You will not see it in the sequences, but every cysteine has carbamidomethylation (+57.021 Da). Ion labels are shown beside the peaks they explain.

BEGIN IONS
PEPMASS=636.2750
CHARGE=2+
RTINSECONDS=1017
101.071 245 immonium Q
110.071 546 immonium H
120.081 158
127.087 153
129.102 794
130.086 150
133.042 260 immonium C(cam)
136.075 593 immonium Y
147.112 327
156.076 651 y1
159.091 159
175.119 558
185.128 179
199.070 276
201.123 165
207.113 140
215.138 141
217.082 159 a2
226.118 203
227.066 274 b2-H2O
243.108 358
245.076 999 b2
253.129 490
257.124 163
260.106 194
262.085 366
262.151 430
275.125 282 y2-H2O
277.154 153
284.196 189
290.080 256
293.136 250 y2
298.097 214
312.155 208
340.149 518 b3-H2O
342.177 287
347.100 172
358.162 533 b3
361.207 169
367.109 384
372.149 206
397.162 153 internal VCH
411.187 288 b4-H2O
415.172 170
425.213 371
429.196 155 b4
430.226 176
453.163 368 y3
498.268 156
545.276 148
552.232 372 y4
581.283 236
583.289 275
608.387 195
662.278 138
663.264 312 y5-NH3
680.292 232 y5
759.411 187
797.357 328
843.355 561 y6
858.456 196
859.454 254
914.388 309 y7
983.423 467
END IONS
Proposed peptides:
* EDLAYQVCHH | 0.99
Molecular formula: C54H78N16O18S; Calculated monoisotopic mass: 1270.5401 Da; Precursor error: -3.6 ppm; Share of listed intensity explained: 42%; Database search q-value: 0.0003; Neutral mass: 1270.535 Da; Specificity: one end was not made by the enzyme

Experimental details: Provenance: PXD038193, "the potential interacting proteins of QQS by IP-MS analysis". Organism(s): Arabidopsis thaliana. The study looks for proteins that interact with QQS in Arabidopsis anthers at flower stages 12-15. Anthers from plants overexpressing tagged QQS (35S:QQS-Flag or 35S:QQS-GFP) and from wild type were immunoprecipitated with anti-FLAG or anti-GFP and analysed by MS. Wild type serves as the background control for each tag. Experimental condition: material: anthers; time: flower stage 12-15; genotype: wild type; extract: anti-FLAG immunoprecipitation. Proteins were digested with trypsin. Measured on LTQ (HCD).